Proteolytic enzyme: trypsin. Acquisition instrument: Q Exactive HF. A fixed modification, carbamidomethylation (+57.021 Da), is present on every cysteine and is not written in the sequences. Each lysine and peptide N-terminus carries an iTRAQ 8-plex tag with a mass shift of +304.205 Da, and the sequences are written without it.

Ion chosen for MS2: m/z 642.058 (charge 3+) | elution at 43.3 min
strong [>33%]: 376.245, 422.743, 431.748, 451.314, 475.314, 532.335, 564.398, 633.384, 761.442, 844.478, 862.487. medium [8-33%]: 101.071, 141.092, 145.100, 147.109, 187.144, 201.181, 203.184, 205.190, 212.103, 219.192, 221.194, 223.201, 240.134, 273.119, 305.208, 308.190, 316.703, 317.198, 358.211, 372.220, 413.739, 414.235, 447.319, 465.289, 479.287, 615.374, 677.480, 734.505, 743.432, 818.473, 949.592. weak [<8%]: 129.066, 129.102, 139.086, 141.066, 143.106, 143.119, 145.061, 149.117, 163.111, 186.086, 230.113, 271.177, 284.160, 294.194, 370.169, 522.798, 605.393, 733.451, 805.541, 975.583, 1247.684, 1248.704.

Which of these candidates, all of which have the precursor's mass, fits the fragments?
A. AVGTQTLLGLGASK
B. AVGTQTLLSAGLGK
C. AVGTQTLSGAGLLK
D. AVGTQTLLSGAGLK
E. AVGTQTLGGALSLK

Pick C, AVGTQTLSGAGLLK.

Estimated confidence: 99%
Fragment annotation: 101.071: imm(Q); 129.066: internal GA; 145.061: internal SG; 186.086: internal GAG; 212.103: internal TQ-H2O; 230.113: internal TQ; 273.119: internal SGAG; 305.208: intact tag; 376.245: b1; 447.319: a2; 451.314: y1; 475.314: b2; 532.335: b3; 564.398: y2; 605.393: a4; 615.374: b4-H2O; 633.384: b4; 677.480: y3; 733.451: a5; 734.505: y4; 743.432: b5-H2O; 761.442: b5; 805.541: y5; 844.478: b6-H2O; 862.487: b6; 949.592: y7; 1247.684: b11